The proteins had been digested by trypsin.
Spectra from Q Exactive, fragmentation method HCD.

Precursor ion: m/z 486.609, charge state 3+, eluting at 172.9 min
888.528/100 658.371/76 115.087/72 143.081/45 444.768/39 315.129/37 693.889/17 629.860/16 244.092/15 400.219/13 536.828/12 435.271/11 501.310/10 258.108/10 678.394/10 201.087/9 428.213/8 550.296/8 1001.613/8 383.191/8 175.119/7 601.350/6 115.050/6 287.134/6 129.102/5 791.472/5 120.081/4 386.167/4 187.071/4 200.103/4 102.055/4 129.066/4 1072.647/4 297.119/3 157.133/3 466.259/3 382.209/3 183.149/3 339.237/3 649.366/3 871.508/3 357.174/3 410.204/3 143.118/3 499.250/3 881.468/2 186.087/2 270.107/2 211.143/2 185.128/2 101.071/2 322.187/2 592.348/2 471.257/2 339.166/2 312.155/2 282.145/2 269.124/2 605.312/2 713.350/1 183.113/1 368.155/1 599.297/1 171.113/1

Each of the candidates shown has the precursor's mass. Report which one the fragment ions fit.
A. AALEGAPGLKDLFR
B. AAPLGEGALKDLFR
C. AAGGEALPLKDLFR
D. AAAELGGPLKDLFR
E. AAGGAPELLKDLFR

C, AAGGEALPLKDLFR.

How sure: 0.99
Annotated peaks: 175.119 y1 | 322.187 y2 | 435.271 y3 | 550.296 y4 | 678.394 y5 | 791.472 y6 | 888.528 y7 | 444.768 y7++ | 1001.613 y8 | 501.310 y8++ | 1072.647 y9 | 536.828 y9++ | 601.350 y10++ | 629.860 y11++ | 658.371 y12++ | 693.889 y13++ | 143.081 b2 | 200.103 b3 | 386.167 b5 | 871.508 y7-NH3 | 592.348 y10-H2O++ | 649.366 y12-H2O++ | 368.155 b5-H2O | 115.087 a2 | 101.071 internal AG-CO | 115.050 internal GG | 129.066 internal AG | 157.133 internal AL-CO | 183.149 internal LP-CO | 185.128 internal AL | 186.087 internal AGG | 187.071 internal GE | 201.087 internal EA | 211.143 internal LP | 244.092 internal GGE | 258.108 internal GEA | 315.129 internal AGGE | 339.237 internal PLK | 102.055 E immonium | 120.081 F immonium